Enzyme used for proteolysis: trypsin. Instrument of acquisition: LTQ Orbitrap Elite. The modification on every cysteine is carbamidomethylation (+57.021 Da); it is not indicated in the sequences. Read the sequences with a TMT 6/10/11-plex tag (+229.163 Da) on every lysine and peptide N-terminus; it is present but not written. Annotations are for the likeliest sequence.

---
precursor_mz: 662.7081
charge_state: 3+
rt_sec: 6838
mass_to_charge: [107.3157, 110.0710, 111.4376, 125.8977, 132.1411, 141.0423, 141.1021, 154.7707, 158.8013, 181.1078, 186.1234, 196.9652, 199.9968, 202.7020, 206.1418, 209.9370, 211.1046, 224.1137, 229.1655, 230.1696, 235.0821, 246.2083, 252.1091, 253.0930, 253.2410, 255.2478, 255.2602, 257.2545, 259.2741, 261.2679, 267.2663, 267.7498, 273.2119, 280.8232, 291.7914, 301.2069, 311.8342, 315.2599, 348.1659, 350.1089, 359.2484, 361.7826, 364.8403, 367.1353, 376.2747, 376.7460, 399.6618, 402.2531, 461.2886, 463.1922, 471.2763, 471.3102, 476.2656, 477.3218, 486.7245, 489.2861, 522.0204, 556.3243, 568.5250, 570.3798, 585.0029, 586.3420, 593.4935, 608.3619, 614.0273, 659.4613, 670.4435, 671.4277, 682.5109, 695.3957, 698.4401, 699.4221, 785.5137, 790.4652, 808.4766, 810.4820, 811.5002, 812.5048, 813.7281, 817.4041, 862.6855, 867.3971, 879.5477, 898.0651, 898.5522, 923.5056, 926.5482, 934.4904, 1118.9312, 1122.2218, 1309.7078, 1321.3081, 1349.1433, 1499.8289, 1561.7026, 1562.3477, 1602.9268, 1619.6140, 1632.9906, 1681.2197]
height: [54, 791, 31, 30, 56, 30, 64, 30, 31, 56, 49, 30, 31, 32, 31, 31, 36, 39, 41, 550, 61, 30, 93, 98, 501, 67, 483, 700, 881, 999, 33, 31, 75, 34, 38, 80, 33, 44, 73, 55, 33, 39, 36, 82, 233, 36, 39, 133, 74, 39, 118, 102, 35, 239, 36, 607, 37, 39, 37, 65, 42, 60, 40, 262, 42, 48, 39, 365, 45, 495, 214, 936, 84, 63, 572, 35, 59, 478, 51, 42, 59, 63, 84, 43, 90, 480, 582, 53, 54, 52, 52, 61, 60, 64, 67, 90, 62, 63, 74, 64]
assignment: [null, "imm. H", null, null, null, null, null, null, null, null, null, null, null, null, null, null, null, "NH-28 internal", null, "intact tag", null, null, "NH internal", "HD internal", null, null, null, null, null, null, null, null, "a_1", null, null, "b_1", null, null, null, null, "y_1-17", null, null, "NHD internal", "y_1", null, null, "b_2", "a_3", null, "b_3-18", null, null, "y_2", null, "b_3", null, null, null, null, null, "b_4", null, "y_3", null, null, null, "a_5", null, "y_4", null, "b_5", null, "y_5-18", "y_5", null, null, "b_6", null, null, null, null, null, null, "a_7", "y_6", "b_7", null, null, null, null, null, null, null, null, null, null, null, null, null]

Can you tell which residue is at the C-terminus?
It is lysine (K).

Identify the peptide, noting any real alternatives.
  ATSPLLNHDLSMTK, probability 99%

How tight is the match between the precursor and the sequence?
The m/z should be 662.7080 in theory, so the error is +0.2 ppm.

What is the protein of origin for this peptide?
CUB domain-containing protein (MGAL_10B092198, A0A8B6EFL6), residues 605 to 618.

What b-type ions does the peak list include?
b1, b2, b3, b4, b5, b6 and b7.

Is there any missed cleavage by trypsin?
Count: 0.